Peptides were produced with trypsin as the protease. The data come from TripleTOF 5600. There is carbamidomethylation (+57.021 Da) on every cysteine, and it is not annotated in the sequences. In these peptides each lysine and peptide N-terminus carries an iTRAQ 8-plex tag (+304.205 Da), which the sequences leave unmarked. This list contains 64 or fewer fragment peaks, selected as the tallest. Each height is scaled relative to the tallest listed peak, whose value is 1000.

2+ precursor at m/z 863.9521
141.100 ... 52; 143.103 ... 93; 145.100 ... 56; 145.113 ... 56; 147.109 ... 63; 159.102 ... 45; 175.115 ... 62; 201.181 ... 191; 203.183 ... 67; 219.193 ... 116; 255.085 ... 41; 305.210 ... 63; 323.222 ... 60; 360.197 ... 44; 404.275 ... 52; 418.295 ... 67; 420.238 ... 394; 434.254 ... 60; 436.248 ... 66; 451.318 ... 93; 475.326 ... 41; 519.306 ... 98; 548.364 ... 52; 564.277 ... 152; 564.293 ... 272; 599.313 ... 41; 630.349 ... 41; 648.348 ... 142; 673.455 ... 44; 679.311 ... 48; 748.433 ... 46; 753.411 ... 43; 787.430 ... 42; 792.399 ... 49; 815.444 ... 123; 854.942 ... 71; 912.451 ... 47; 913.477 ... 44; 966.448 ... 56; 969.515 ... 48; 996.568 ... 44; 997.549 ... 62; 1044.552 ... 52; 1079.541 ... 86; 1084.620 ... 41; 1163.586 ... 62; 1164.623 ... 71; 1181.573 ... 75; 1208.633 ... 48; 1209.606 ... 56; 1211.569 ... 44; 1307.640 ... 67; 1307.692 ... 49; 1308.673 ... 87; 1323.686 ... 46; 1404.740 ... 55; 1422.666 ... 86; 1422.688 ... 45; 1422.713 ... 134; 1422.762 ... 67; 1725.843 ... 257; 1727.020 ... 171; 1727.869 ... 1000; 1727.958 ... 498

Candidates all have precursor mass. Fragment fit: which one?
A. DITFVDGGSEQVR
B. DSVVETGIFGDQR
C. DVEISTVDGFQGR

Answer: C
Tally of matched b and y ions: 3 for A, 4 for B and 10 for C.

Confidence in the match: high, 99%
Fragment matches:
mz,ion
175.115,y1
305.210,cleaved tag
360.197,y3
420.238,b1
519.306,b2
564.293,y5
648.348,b3
679.311,y6
854.942,precursor-H2O^2
966.448,y9
1079.541,y10
1163.586,b8
1307.640,y12